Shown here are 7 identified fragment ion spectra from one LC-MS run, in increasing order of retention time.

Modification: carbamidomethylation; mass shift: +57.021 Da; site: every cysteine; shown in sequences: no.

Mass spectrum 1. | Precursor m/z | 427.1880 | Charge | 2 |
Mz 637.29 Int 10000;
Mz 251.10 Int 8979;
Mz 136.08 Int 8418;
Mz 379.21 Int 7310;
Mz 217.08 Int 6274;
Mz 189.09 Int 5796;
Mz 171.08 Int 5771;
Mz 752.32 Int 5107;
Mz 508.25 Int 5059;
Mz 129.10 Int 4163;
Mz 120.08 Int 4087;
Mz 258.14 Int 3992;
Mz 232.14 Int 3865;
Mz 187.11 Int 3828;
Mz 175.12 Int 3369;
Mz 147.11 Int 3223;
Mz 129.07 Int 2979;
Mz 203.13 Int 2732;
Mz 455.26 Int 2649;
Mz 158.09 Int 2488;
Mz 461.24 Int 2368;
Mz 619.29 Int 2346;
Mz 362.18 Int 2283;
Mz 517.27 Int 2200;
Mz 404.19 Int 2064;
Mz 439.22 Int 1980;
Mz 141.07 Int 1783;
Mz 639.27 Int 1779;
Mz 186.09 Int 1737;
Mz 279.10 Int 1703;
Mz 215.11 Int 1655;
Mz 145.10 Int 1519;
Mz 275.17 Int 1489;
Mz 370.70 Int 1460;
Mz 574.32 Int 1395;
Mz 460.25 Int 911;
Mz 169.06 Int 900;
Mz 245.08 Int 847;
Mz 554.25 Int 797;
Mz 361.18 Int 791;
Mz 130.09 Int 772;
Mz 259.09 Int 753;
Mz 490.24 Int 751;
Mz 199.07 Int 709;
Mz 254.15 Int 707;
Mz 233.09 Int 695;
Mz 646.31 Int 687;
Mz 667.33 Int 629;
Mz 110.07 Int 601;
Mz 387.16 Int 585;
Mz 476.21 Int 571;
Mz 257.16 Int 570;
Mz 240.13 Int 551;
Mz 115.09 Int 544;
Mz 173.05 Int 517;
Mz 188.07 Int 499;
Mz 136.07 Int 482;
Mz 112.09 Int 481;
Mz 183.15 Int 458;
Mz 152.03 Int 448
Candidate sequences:
  TDEEFGR | 99%
Elemental formula: C35H52N10O15
Bonds covered: 6 of 6
Ions assigned:
Mz 637.29 Int 10000 "y5";
Mz 251.10 Int 8979 "unassigned";
Mz 136.08 Int 8418 "unassigned";
Mz 379.21 Int 7310 "y3";
Mz 217.08 Int 6274 "b2";
Mz 189.09 Int 5796 "a2";
Mz 171.08 Int 5771 "unassigned";
Mz 752.32 Int 5107 "y6";
Mz 508.25 Int 5059 "y4";
Mz 129.10 Int 4163 "unassigned";
Mz 120.08 Int 4087 "imm(F)";
Mz 258.14 Int 3992 "unassigned";
Mz 232.14 Int 3865 "y2";
Mz 187.11 Int 3828 "unassigned";
Mz 175.12 Int 3369 "y1";
Mz 147.11 Int 3223 "unassigned";
Mz 129.07 Int 2979 "unassigned";
Mz 203.13 Int 2732 "unassigned";
Mz 455.26 Int 2649 "unassigned";
Mz 158.09 Int 2488 "y1-NH3";
Mz 461.24 Int 2368 "unassigned";
Mz 619.29 Int 2346 "y5-H2O";
Mz 362.18 Int 2283 "y3-NH3";
Mz 517.27 Int 2200 "unassigned";
Mz 404.19 Int 2064 "unassigned";
Mz 439.22 Int 1980 "unassigned";
Mz 141.07 Int 1783 "unassigned";
Mz 639.27 Int 1779 "unassigned";
Mz 186.09 Int 1737 "unassigned";
Mz 279.10 Int 1703 "unassigned";
Mz 215.11 Int 1655 "y2-NH3";
Mz 145.10 Int 1519 "unassigned";
Mz 275.17 Int 1489 "unassigned";
Mz 370.70 Int 1460 "unassigned";
Mz 574.32 Int 1395 "unassigned";
Mz 460.25 Int 911 "unassigned";
Mz 169.06 Int 900 "unassigned";
Mz 245.08 Int 847 "internal DE";
Mz 554.25 Int 797 "unassigned";
Mz 361.18 Int 791 "unassigned";
Mz 130.09 Int 772 "unassigned";
Mz 259.09 Int 753 "internal EE";
Mz 490.24 Int 751 "y4-H2O";
Mz 199.07 Int 709 "b2-H2O";
Mz 254.15 Int 707 "unassigned";
Mz 233.09 Int 695 "unassigned";
Mz 646.31 Int 687 "unassigned";
Mz 667.33 Int 629 "unassigned";
Mz 110.07 Int 601 "unassigned";
Mz 387.16 Int 585 "unassigned";
Mz 476.21 Int 571 "unassigned";
Mz 257.16 Int 570 "unassigned";
Mz 240.13 Int 551 "unassigned";
Mz 115.09 Int 544 "unassigned";
Mz 173.05 Int 517 "unassigned";
Mz 188.07 Int 499 "unassigned";
Mz 136.07 Int 482 "unassigned";
Mz 112.09 Int 481 "imm(R-NH3)";
Mz 183.15 Int 458 "unassigned";
Mz 152.03 Int 448 "unassigned"

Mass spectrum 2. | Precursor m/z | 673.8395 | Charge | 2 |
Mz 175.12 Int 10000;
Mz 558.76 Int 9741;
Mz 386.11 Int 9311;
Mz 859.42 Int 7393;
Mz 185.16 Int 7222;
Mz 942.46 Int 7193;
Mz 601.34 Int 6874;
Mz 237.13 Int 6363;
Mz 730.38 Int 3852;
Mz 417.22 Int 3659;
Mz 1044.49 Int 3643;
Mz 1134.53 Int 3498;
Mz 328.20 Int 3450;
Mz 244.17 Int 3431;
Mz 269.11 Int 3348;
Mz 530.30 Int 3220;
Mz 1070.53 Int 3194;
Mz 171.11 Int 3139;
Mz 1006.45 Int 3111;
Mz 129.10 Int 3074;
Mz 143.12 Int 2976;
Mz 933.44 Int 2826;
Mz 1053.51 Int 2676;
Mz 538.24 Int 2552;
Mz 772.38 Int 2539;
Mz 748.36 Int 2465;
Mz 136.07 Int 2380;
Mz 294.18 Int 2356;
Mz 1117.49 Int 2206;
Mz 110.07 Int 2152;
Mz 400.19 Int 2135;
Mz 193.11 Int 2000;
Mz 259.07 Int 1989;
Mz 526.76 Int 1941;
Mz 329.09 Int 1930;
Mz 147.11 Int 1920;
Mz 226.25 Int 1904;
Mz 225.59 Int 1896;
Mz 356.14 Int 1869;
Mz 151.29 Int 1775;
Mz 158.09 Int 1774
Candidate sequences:
  IVQM[Oxidation]EEAIQNR | 99%
Elemental formula: C55H95N17O20S
Bonds covered: 8 of 10
From protein: Diphosphomevalonate decarboxylase (MDC, A8WBX7)
Ions assigned:
Mz 175.12 Int 10000 "y1";
Mz 558.76 Int 9741 "y9-H2O^2";
Mz 386.11 Int 9311 "unassigned";
Mz 859.42 Int 7393 "y7";
Mz 185.16 Int 7222 "a2";
Mz 942.46 Int 7193 "y8-CH4SO";
Mz 601.34 Int 6874 "y5";
Mz 237.13 Int 6363 "unassigned";
Mz 730.38 Int 3852 "y6";
Mz 417.22 Int 3659 "y3";
Mz 1044.49 Int 3643 "unassigned";
Mz 1134.53 Int 3498 "y9";
Mz 328.20 Int 3450 "unassigned";
Mz 244.17 Int 3431 "unassigned";
Mz 269.11 Int 3348 "unassigned";
Mz 530.30 Int 3220 "y4";
Mz 1070.53 Int 3194 "unassigned";
Mz 171.11 Int 3139 "unassigned";
Mz 1006.45 Int 3111 "y8";
Mz 129.10 Int 3074 "unassigned";
Mz 143.12 Int 2976 "unassigned";
Mz 933.44 Int 2826 "unassigned";
Mz 1053.51 Int 2676 "unassigned";
Mz 538.24 Int 2552 "unassigned";
Mz 772.38 Int 2539 "unassigned";
Mz 748.36 Int 2465 "unassigned";
Mz 136.07 Int 2380 "unassigned";
Mz 294.18 Int 2356 "unassigned";
Mz 1117.49 Int 2206 "y9-NH3";
Mz 110.07 Int 2152 "unassigned";
Mz 400.19 Int 2135 "y3-NH3";
Mz 193.11 Int 2000 "unassigned";
Mz 259.07 Int 1989 "unassigned";
Mz 526.76 Int 1941 "unassigned";
Mz 329.09 Int 1930 "unassigned";
Mz 147.11 Int 1920 "unassigned";
Mz 226.25 Int 1904 "unassigned";
Mz 225.59 Int 1896 "unassigned";
Mz 356.14 Int 1869 "unassigned";
Mz 151.29 Int 1775 "unassigned";
Mz 158.09 Int 1774 "y1-NH3"

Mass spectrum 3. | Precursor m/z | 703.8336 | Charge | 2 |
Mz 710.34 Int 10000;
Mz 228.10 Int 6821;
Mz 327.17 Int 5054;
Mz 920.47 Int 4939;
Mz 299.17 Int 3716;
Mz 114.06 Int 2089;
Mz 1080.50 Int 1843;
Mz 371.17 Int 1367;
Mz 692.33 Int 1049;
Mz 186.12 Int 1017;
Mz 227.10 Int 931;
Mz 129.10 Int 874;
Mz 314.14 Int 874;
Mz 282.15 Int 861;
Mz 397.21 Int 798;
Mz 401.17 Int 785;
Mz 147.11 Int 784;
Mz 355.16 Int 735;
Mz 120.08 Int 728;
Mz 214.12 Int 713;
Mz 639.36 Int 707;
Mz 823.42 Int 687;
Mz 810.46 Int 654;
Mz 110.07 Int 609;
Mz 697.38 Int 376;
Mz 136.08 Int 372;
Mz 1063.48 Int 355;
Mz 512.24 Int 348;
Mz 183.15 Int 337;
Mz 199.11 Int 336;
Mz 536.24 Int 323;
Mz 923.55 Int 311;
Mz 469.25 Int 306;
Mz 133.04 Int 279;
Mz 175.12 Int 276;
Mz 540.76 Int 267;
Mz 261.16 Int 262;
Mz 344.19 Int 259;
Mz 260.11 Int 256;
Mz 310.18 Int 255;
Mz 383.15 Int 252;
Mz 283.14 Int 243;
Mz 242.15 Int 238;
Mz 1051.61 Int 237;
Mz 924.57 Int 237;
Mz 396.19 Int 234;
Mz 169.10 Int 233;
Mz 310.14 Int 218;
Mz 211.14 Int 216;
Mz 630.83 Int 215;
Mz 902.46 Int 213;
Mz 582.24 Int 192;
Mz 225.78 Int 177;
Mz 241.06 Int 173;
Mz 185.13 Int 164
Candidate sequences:
  [Acetyl]-ANVCPIPTDSYK | 99%
Elemental formula: C61H95N15O21S
Bonds covered: 10 of 11
From protein: Pyrroline-5-carboxylate reductase (LOC101261090, A0A3Q7FME1)
Ions assigned:
Mz 710.34 Int 10000 "y6";
Mz 228.10 Int 6821 "b2";
Mz 327.17 Int 5054 "b3";
Mz 920.47 Int 4939 "y8";
Mz 299.17 Int 3716 "a3";
Mz 114.06 Int 2089 "b1";
Mz 1080.50 Int 1843 "y9";
Mz 371.17 Int 1367 "internal CPI";
Mz 692.33 Int 1049 "y6-H2O";
Mz 186.12 Int 1017 "internal NV-CO";
Mz 227.10 Int 931 "unassigned";
Mz 129.10 Int 874 "y1-H2O";
Mz 314.14 Int 874 "internal PTD";
Mz 282.15 Int 861 "unassigned";
Mz 397.21 Int 798 "y3";
Mz 401.17 Int 785 "internal PTDS";
Mz 147.11 Int 784 "y1";
Mz 355.16 Int 735 "unassigned";
Mz 120.08 Int 728 "unassigned";
Mz 214.12 Int 713 "internal NV";
Mz 639.36 Int 707 "unassigned";
Mz 823.42 Int 687 "y7";
Mz 810.46 Int 654 "unassigned";
Mz 110.07 Int 609 "unassigned";
Mz 697.38 Int 376 "unassigned";
Mz 136.08 Int 372 "imm(Y)";
Mz 1063.48 Int 355 "y9-NH3";
Mz 512.24 Int 348 "y4";
Mz 183.15 Int 337 "internal PI-CO";
Mz 199.11 Int 336 "internal PT";
Mz 536.24 Int 323 "unassigned";
Mz 923.55 Int 311 "unassigned";
Mz 469.25 Int 306 "unassigned";
Mz 133.04 Int 279 "imm(C(cam))";
Mz 175.12 Int 276 "unassigned";
Mz 540.76 Int 267 "y9^2";
Mz 261.16 Int 262 "unassigned";
Mz 344.19 Int 259 "unassigned";
Mz 260.11 Int 256 "internal VC";
Mz 310.18 Int 255 "y2";
Mz 383.15 Int 252 "unassigned";
Mz 283.14 Int 243 "unassigned";
Mz 242.15 Int 238 "unassigned";
Mz 1051.61 Int 237 "unassigned";
Mz 924.57 Int 237 "unassigned";
Mz 396.19 Int 234 "unassigned";
Mz 169.10 Int 233 "unassigned";
Mz 310.14 Int 218 "b3-NH3";
Mz 211.14 Int 216 "internal PI";
Mz 630.83 Int 215 "unassigned";
Mz 902.46 Int 213 "y8-H2O";
Mz 582.24 Int 192 "unassigned";
Mz 225.78 Int 177 "unassigned";
Mz 241.06 Int 173 "unassigned";
Mz 185.13 Int 164 "unassigned"

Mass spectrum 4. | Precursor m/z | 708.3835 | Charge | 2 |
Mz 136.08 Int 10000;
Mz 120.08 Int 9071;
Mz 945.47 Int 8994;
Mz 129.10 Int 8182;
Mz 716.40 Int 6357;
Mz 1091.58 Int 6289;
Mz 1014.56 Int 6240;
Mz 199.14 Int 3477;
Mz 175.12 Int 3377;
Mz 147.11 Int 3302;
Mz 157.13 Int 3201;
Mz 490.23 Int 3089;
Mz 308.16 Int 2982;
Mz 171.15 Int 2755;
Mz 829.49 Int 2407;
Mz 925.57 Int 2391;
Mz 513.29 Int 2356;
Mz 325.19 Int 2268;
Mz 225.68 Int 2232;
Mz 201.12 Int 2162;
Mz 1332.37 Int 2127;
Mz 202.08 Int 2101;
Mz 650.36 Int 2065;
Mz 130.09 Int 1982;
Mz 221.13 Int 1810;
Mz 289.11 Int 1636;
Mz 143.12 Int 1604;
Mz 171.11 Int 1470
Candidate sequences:
  SNSLGQIILSNNR | 99%
Elemental formula: C58H102N20O21
Bonds covered: 7 of 12
From protein: non-specific serine/threonine protein kinase (SlpCLV1, F8WS84)
Ions assigned:
Mz 136.08 Int 10000 "unassigned";
Mz 120.08 Int 9071 "unassigned";
Mz 945.47 Int 8994 "unassigned";
Mz 129.10 Int 8182 "unassigned";
Mz 716.40 Int 6357 "y6";
Mz 1091.58 Int 6289 "unassigned";
Mz 1014.56 Int 6240 "y9";
Mz 199.14 Int 3477 "unassigned";
Mz 175.12 Int 3377 "y1";
Mz 147.11 Int 3302 "unassigned";
Mz 157.13 Int 3201 "unassigned";
Mz 490.23 Int 3089 "y4";
Mz 308.16 Int 2982 "unassigned";
Mz 171.15 Int 2755 "unassigned";
Mz 829.49 Int 2407 "y7";
Mz 925.57 Int 2391 "unassigned";
Mz 513.29 Int 2356 "unassigned";
Mz 325.19 Int 2268 "unassigned";
Mz 225.68 Int 2232 "unassigned";
Mz 201.12 Int 2162 "unassigned";
Mz 1332.37 Int 2127 "unassigned";
Mz 202.08 Int 2101 "b2";
Mz 650.36 Int 2065 "unassigned";
Mz 130.09 Int 1982 "unassigned";
Mz 221.13 Int 1810 "unassigned";
Mz 289.11 Int 1636 "b3";
Mz 143.12 Int 1604 "unassigned";
Mz 171.11 Int 1470 "unassigned"

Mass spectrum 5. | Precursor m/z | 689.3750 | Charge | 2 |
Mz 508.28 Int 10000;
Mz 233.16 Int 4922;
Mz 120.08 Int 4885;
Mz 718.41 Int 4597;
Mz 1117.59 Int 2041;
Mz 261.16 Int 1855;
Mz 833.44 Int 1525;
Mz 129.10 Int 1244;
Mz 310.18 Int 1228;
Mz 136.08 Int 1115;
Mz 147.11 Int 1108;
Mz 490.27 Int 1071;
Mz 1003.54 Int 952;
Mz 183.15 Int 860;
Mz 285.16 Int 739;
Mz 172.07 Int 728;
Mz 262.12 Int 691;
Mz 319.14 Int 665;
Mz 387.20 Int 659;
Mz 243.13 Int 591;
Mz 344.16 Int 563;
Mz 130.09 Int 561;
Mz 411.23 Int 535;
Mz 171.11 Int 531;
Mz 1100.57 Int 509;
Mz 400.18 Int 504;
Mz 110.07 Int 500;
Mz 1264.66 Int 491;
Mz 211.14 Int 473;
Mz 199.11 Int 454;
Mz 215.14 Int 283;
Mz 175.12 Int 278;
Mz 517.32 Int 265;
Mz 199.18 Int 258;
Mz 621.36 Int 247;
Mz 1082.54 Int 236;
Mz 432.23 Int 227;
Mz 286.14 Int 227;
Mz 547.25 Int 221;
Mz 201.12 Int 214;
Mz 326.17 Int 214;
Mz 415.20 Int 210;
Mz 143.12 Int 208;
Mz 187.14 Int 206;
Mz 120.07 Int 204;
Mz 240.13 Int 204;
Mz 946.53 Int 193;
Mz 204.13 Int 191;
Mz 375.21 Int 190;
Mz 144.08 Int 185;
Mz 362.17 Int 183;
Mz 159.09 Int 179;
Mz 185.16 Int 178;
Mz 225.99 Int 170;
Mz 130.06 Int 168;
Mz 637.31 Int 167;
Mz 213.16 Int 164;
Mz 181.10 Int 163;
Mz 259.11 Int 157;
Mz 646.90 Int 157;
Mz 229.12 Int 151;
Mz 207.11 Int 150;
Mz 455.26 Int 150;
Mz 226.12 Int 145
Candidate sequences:
  IFNGLDPIPTYK | 99%
Elemental formula: C66H100N14O18
Bonds covered: 11 of 11
From protein: phenylalanine--tRNA ligase (LOC101268498, A0A3Q7E8X9)
Ions assigned:
Mz 508.28 Int 10000 "y4";
Mz 233.16 Int 4922 "a2";
Mz 120.08 Int 4885 "imm(F)";
Mz 718.41 Int 4597 "y6";
Mz 1117.59 Int 2041 "y10";
Mz 261.16 Int 1855 "b2";
Mz 833.44 Int 1525 "y7";
Mz 129.10 Int 1244 "y1-H2O";
Mz 310.18 Int 1228 "y2";
Mz 136.08 Int 1115 "imm(Y)";
Mz 147.11 Int 1108 "y1";
Mz 490.27 Int 1071 "y4-H2O";
Mz 1003.54 Int 952 "y9";
Mz 183.15 Int 860 "internal PI-CO";
Mz 285.16 Int 739 "internal NGL";
Mz 172.07 Int 728 "internal NG";
Mz 262.12 Int 691 "internal FN";
Mz 319.14 Int 665 "internal FNG";
Mz 387.20 Int 659 "unassigned";
Mz 243.13 Int 591 "unassigned";
Mz 344.16 Int 563 "internal PTY-H2O";
Mz 130.09 Int 561 "y1-NH3";
Mz 411.23 Int 535 "y3";
Mz 171.11 Int 531 "internal GL";
Mz 1100.57 Int 509 "y10-NH3";
Mz 400.18 Int 504 "internal NGLD";
Mz 110.07 Int 500 "unassigned";
Mz 1264.66 Int 491 "y11";
Mz 211.14 Int 473 "internal PI";
Mz 199.11 Int 454 "internal PT";
Mz 215.14 Int 283 "unassigned";
Mz 175.12 Int 278 "unassigned";
Mz 517.32 Int 265 "unassigned";
Mz 199.18 Int 258 "unassigned";
Mz 621.36 Int 247 "y5";
Mz 1082.54 Int 236 "unassigned";
Mz 432.23 Int 227 "b4";
Mz 286.14 Int 227 "internal GLD";
Mz 547.25 Int 221 "unassigned";
Mz 201.12 Int 214 "internal LD-CO";
Mz 326.17 Int 214 "internal LDP";
Mz 415.20 Int 210 "b4-NH3";
Mz 143.12 Int 208 "internal GL-CO";
Mz 187.14 Int 206 "unassigned";
Mz 120.07 Int 204 "unassigned";
Mz 240.13 Int 204 "unassigned";
Mz 946.53 Int 193 "y8";
Mz 204.13 Int 191 "unassigned";
Mz 375.21 Int 190 "b3";
Mz 144.08 Int 185 "internal NG-CO";
Mz 362.17 Int 183 "internal PTY";
Mz 159.09 Int 179 "unassigned";
Mz 185.16 Int 178 "unassigned";
Mz 225.99 Int 170 "unassigned";
Mz 130.06 Int 168 "unassigned";
Mz 637.31 Int 167 "unassigned";
Mz 213.16 Int 164 "unassigned";
Mz 181.10 Int 163 "internal PT-H2O";
Mz 259.11 Int 157 "unassigned";
Mz 646.90 Int 157 "unassigned";
Mz 229.12 Int 151 "internal LD";
Mz 207.11 Int 150 "unassigned";
Mz 455.26 Int 150 "unassigned";
Mz 226.12 Int 145 "unassigned"

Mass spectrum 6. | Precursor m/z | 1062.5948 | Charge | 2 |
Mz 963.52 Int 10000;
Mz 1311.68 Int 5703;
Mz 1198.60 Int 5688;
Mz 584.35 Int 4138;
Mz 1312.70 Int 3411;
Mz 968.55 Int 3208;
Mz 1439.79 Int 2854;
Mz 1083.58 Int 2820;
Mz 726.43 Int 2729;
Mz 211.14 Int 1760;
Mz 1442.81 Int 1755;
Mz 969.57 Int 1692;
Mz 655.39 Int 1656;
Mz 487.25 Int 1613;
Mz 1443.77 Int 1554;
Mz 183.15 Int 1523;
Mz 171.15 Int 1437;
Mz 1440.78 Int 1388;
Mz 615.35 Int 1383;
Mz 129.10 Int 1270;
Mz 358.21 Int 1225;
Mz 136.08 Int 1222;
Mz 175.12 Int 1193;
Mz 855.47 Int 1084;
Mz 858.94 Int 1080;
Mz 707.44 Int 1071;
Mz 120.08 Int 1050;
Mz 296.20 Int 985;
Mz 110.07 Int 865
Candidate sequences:
  VVPLFEKLDDLEAAPAAVAR | 90%
Elemental formula: C97H158N24O29
Bonds covered: 11 of 19
From protein: Phosphoenolpyruvate carboxylase (A0A3Q7IBX1)
Ions assigned:
Mz 963.52 Int 10000 "y18^2";
Mz 1311.68 Int 5703 "unassigned";
Mz 1198.60 Int 5688 "y12";
Mz 584.35 Int 4138 "y6";
Mz 1312.70 Int 3411 "unassigned";
Mz 968.55 Int 3208 "y10";
Mz 1439.79 Int 2854 "y14";
Mz 1083.58 Int 2820 "y11";
Mz 726.43 Int 2729 "y8";
Mz 211.14 Int 1760 "internal PL";
Mz 1442.81 Int 1755 "unassigned";
Mz 969.57 Int 1692 "unassigned";
Mz 655.39 Int 1656 "y7";
Mz 487.25 Int 1613 "internal PLFE";
Mz 1443.77 Int 1554 "unassigned";
Mz 183.15 Int 1523 "internal PL-CO";
Mz 171.15 Int 1437 "a2";
Mz 1440.78 Int 1388 "unassigned";
Mz 615.35 Int 1383 "internal PLFEK";
Mz 129.10 Int 1270 "unassigned";
Mz 358.21 Int 1225 "internal PLF";
Mz 136.08 Int 1222 "unassigned";
Mz 175.12 Int 1193 "y1";
Mz 855.47 Int 1084 "y9";
Mz 858.94 Int 1080 "unassigned";
Mz 707.44 Int 1071 "unassigned";
Mz 120.08 Int 1050 "imm(F)";
Mz 296.20 Int 985 "b3";
Mz 110.07 Int 865 "unassigned"

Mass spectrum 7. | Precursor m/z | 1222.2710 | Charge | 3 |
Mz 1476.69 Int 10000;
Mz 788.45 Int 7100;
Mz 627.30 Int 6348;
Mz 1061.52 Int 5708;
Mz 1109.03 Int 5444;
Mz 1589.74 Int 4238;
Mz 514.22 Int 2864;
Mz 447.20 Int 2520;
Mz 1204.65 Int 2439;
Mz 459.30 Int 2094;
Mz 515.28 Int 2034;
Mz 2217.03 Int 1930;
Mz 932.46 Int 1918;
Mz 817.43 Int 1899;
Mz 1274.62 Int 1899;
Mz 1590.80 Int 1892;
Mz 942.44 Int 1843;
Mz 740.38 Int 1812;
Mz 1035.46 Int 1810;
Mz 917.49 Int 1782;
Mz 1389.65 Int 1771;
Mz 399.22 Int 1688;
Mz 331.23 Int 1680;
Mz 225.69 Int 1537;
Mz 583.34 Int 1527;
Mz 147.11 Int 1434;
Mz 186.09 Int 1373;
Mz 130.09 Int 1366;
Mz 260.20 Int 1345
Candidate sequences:
  ANNFIYVSGSLGLIPETGELISDNVEDQTEQALK | 90%
Elemental formula: C160H254N40O58
Bonds covered: 13 of 33
From protein: Inducible plastid-lipid associated protein (CHRD, A0RZD0)
Ions assigned:
Mz 1476.69 Int 10000 "y13";
Mz 788.45 Int 7100 "unassigned";
Mz 627.30 Int 6348 "internal PETGEL";
Mz 1061.52 Int 5708 "y9";
Mz 1109.03 Int 5444 "unassigned";
Mz 1589.74 Int 4238 "y14";
Mz 514.22 Int 2864 "internal PETGE";
Mz 447.20 Int 2520 "b4";
Mz 1204.65 Int 2439 "unassigned";
Mz 459.30 Int 2094 "y4";
Mz 515.28 Int 2034 "unassigned";
Mz 2217.03 Int 1930 "unassigned";
Mz 932.46 Int 1918 "y8";
Mz 817.43 Int 1899 "y7";
Mz 1274.62 Int 1899 "y11";
Mz 1590.80 Int 1892 "unassigned";
Mz 942.44 Int 1843 "unassigned";
Mz 740.38 Int 1812 "unassigned";
Mz 1035.46 Int 1810 "unassigned";
Mz 917.49 Int 1782 "unassigned";
Mz 1389.65 Int 1771 "y12";
Mz 399.22 Int 1688 "unassigned";
Mz 331.23 Int 1680 "y3";
Mz 225.69 Int 1537 "unassigned";
Mz 583.34 Int 1527 "unassigned";
Mz 147.11 Int 1434 "y1";
Mz 186.09 Int 1373 "b2";
Mz 130.09 Int 1366 "y1-NH3";
Mz 260.20 Int 1345 "y2"
Probably co-isolated: DVLALASLEVDLSSIEPGSTVTVK (2+), giving b4 at 399.22, y8 at 788.45, y9 at 917.49, y12 at 1204.65

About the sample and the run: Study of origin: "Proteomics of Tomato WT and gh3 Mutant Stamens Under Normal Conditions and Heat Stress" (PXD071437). Species sampled: Solanum lycopersicum. Proteomes of tomato Micro-Tom wild type and gh3 mutant stamens are compared. Stamens from 10 mm buds were sampled under normal conditions and after 5 days of heat stress. The design tests genotype and heat effects. Experimental condition: strain: Micro-Tom; material: stamens from 10 mm floral buds. Proteins were cut into peptides with trypsin. Instrument | Q Exactive.